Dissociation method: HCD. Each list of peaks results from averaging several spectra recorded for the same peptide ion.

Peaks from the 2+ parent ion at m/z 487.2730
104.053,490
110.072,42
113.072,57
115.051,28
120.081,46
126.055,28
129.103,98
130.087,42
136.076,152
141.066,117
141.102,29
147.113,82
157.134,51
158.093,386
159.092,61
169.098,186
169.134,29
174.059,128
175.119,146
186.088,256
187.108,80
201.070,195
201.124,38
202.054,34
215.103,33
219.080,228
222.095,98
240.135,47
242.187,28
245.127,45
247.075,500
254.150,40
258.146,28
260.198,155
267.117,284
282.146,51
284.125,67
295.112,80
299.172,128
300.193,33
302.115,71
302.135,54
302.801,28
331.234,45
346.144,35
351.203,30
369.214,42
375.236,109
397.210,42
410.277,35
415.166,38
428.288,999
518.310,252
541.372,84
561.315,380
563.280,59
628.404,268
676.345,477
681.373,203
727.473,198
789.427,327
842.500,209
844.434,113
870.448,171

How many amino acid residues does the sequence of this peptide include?
9 amino acid residues.

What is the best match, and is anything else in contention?
MDVSIPALK
Estimated confidence: high

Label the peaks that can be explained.
147.113  y1
260.198  y2
331.234  y3
428.288  y4
541.372  y5
628.404  y6
727.473  y7
842.500  y8
247.075  b2
346.144  b3
129.103  y1-18
130.087  y1-17
242.187  y2-18
410.277  y4-18
415.166  b4-18
219.080  a2
284.125  int DVS-18
300.193  int VSI
302.135  int DVS
369.214  int SIPA
104.053  immonium M

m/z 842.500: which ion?
m/z 842.500 represents y8, namely the last 8 residues (DVSIPALK), charge 1+.